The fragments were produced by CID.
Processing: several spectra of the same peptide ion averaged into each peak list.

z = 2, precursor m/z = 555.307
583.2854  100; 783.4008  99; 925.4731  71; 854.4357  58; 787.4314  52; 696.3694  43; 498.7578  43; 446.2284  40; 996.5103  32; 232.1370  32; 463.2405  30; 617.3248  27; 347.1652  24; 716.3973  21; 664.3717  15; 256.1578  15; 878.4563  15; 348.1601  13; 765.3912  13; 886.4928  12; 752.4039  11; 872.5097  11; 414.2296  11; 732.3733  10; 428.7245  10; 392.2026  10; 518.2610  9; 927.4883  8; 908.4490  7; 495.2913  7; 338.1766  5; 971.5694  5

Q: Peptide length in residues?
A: It has 11 residues.

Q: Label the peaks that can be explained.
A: 232.1370 (y2 +GR), 347.1652 (y3 +N[Deamidated]), 446.2284 (y4 +V), 583.2854 (y5 +H), 696.3694 (y6 +I), 783.4008 (y7 +S), 392.2026 (y7++), 854.4357 (y8 +A), 925.4731 (y9 +A), 463.2405 (y9++), 996.5103 (y10 +A), 498.7578 (y10++), 414.2296 (b5), 664.3717 (b7 +IH), 878.4563 (b9 +VN[Deamidated]), 765.3912 (y7-H2O), 908.4490 (y9-NH3), 338.1766 (internal SIH)

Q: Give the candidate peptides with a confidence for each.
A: LAAASIHVN[Deamidated]GR (confident)